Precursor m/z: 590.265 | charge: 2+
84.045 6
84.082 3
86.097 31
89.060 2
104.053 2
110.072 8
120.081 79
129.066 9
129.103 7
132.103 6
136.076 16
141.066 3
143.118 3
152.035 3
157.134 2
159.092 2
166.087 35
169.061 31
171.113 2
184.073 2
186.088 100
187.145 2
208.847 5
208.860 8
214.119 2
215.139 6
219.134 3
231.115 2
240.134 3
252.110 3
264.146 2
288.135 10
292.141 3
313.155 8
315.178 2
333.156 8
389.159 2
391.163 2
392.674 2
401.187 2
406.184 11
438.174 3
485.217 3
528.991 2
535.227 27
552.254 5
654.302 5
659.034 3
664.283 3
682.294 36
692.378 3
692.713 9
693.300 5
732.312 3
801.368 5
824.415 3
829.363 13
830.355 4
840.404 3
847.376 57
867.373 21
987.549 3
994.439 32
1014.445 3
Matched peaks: y1 +F at 166.087, y2 +F at 313.155, y5 +HNE at 693.300, y7 +PG at 847.376, y8 +F at 994.439, b2 +GQ at 186.088, b3 +F at 333.156, b8 at 867.373, b9 +F at 1014.445, y6-H2O at 732.312, y7-H2O at 829.363, y7-NH3 at 830.355, b2-NH3 at 169.061, int. HN at 252.110, int. PGH at 292.141, int. NEF at 391.163, int. PGHN at 406.184, int. GHNE at 438.174, int. PGHNE at 535.227, int. PGHNEF at 682.294, imm(E-H2O) at 84.045, imm(H) at 110.072, imm(F) at 120.081
Proposed peptide: GQFPGHNEFF
Probability: 99%
Mods: none | Molecular formula: C56H70N14O15 | Protein match: Cdc42 effector protein 3 (CDC42EP3, Q9UKI2) | Observed mass: 1178.515 Da

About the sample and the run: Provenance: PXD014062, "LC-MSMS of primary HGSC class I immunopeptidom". The origin of the sample is Homo sapiens. Sample details: material: ovarian tumor tissue; clinical group: high-grade serous ovarian carcinoma; extract: MHC class I immunoprecipitated peptides (W6/32). There was no protease digestion in this experiment. Source instrument: Q Exactive HF.